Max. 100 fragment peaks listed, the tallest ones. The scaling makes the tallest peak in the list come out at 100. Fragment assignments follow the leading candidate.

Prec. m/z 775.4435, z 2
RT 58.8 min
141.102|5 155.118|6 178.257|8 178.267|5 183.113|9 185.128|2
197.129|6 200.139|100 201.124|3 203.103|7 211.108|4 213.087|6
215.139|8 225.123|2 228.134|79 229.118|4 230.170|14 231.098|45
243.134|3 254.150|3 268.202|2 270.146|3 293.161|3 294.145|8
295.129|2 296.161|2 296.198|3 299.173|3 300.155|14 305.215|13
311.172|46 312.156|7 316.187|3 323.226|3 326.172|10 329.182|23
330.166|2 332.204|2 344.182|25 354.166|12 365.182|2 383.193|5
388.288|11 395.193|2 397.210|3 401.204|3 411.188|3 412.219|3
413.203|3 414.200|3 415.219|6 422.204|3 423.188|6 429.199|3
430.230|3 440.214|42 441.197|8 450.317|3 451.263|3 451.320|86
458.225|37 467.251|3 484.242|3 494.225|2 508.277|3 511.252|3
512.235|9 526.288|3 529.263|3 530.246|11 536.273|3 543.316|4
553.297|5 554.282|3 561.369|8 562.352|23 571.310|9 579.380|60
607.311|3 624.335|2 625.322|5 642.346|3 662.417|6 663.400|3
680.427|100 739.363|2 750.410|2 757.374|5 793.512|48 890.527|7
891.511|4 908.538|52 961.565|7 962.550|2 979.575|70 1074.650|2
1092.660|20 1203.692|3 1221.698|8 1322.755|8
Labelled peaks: y1 451.320, y2 579.380, y3 680.427, y4 793.512, y5 908.538, y6 979.575, y7 1092.660, y8 1221.698, y9 1322.755, b2 228.134, b3 329.182, b4 458.225, b5 571.310, b6 642.346, b7 757.374, y2-18 561.369, y2-17 562.352, y3-18 662.417, y3-17 663.400, y5-18 890.527, y5-17 891.511, y6-18 961.565, y6-17 962.550, y7-18 1074.650, y8-18 1203.692, b2-17 211.108, b3-18 311.172, b3-17 312.156, b4-18 440.214, b4-17 441.197, b5-18 553.297, b5-17 554.282, b6-18 624.335, b6-17 625.322, b7-18 739.363, a2 200.139, a4 430.230, a5 543.316, IA internal 185.128, IT-18 internal 197.129, DL-28 internal 201.124, TE-28 internal 203.103, TE-18 internal 213.087, IT internal 215.139, EI-18 internal 225.123, DL internal 229.118, TE internal 231.098, EI internal 243.134, IAD internal 300.155, ITE-18 internal 326.172, DLT internal 330.166, ITE internal 344.182, ADLT internal 401.204, TEIA internal 415.219, EIAD internal 429.199, cleaved tag 305.215
Suggested sequence: NITEIADLTQK(tmtpro)
Certainty: 99%
Modifications: a TMTpro tag on K11 | Elemental formula: C61[13C]7H117N15[15N]2O23 | Monoisotopic mass: 1548.8684 Da | Backbone bonds with an ion: 9 of 10 | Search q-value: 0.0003 | Source protein: Troponin I, cardiac muscle (Tnni3, P48787) | Position in protein: 122-132 | Order taken from the database: N1-I2

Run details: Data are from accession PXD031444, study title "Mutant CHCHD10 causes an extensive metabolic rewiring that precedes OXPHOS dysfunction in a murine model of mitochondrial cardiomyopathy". Sample from Mus musculus. Proteolysis was carried out with trypsin. Acquired on Orbitrap Fusion Lumos with HCD.